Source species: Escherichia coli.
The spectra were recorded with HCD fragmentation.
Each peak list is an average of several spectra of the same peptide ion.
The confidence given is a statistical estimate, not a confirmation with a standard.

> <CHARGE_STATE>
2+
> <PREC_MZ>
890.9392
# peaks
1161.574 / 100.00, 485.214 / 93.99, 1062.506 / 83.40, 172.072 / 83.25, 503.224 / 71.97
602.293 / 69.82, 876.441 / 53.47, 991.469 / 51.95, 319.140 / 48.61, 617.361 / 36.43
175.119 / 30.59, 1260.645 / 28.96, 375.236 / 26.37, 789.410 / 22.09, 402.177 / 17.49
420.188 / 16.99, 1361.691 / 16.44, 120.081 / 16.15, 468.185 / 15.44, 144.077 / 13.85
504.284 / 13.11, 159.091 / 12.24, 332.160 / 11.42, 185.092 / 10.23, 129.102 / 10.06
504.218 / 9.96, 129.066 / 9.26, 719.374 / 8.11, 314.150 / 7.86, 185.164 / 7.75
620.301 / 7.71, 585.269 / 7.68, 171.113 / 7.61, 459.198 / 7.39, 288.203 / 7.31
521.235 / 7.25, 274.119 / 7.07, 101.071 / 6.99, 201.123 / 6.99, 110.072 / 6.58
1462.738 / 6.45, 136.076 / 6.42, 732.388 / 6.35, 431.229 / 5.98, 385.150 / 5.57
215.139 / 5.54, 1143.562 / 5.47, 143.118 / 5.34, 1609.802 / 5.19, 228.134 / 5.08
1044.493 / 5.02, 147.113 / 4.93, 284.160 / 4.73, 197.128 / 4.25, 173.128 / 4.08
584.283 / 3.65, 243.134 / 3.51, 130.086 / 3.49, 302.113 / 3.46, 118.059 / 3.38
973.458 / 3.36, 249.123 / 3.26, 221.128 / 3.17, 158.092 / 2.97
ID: [Carbamyl]-QFTTVVADSGDIESIR (99%)
Theoretical neutral mass: 1779.8639 Da
Matched intensity: 76%
Bond coverage: 14 of 15
Source protein: Transaldolase A (talA, P0A867)
Position in protein: 9-24
Protein's organism: Escherichia coli
Residues whose order the peaks leave open: I12-E13
Marked peaks: 101.071 -> imm Q, 120.081 -> imm F, 143.118 -> int(VA-CO), 144.077 -> a1+, 158.092 -> y1-NH3+, 171.113 -> int(VA), 172.072 -> b1+, 173.128 -> int(TV-CO), 175.119 -> y1+, 201.123 -> int(TV), 215.139 -> int(IE-CO), 221.128 -> int(FT-CO), 243.134 -> int(IE), 249.123 -> int(FT), 288.203 -> y2+, 302.113 -> b2-NH3+, 319.140 -> b2+, 375.236 -> y3+, 402.177 -> b3-H2O+, 420.188 -> b3+, 503.224 -> b4-H2O+, 521.235 -> b4+, 602.293 -> b5-H2O+, 617.361 -> y5+, 620.301 -> b5+, 719.374 -> b6+, 732.388 -> y6+, 789.410 -> y7+, 876.441 -> y8+, 973.458 -> y9-H2O+, 991.469 -> y9+, 1044.493 -> y10-H2O+, 1062.506 -> y10+, 1143.562 -> y11-H2O+, 1161.574 -> y11+, 1260.645 -> y12+, 1361.691 -> y13+, 1462.738 -> y14+, 1609.802 -> y15+